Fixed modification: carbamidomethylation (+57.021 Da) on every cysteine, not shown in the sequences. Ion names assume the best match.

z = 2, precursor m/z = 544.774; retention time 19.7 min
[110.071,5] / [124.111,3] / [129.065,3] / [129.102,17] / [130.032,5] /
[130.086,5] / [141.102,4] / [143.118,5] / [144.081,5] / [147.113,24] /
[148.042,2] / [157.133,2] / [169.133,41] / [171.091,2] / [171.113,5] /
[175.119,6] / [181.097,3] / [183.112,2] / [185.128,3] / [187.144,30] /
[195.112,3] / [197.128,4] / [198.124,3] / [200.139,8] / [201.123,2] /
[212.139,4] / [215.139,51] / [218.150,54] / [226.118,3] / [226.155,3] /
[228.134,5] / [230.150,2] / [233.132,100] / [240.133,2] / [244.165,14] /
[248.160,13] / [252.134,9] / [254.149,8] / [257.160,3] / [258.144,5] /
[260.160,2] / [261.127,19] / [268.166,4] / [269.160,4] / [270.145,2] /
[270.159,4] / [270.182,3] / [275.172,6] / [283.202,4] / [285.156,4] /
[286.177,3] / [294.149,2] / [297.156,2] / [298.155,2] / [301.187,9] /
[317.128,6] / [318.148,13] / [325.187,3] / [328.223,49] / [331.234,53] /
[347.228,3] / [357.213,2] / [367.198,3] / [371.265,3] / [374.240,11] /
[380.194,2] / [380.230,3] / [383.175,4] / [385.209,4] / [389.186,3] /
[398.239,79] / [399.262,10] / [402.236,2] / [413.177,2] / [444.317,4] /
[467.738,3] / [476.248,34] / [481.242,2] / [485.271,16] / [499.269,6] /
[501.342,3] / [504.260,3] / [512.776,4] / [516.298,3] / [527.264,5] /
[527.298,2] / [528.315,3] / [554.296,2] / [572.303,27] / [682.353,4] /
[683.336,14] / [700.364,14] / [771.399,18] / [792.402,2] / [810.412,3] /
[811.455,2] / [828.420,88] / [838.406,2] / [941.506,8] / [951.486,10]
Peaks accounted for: y1 +K at 147.113; y2 +P at 244.165; y3 +G at 301.187; y4 +P at 398.239; y5 +S at 485.271; y6 +S at 572.303; y7 +Q at 700.364; y8 +A at 771.399; y9 +G at 828.420; y10 +I at 941.506; b2 +M(+15.99)I at 261.127; b3 +G at 318.148; b4 +A at 389.186; y1-H2O at 129.102; y1-NH3 at 130.086; y2-H2O at 226.155; y4-H2O at 380.230; y6-H2O at 554.296; y7-H2O at 682.353; y7-NH3 at 683.336; y9-H2O at 810.412; b2-CH4SO at 197.128; b3-CH4SO at 254.149; b4-CH4SO at 325.187; a2 at 233.132; parent-CH4SO²⁺ at 512.776; GA internal at 129.065; IG-CO internal at 143.118; IG internal at 171.113; PGP internal at 252.134
Interpretation: M(+15.99)IGAQSSPGPK (99%)
Elemental formula: C45H77N13O16S
Monoisotopic mass: 1087.5332 Da
Bonds covered: 10 of 10
From protein: Triple functional domain protein (TRIO, O75962)
Neutral mass: 1087.533 Da

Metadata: The analysed material came from Homo sapiens. Sample details: clinical group: histologically normal; time: adult; material: B cells; extract: basic reversed-phase peptide fractionation; method: basic reversed-phase fractionation, LTQ Orbitrap Elite; fraction: 02. Fragmentation mode: HCD.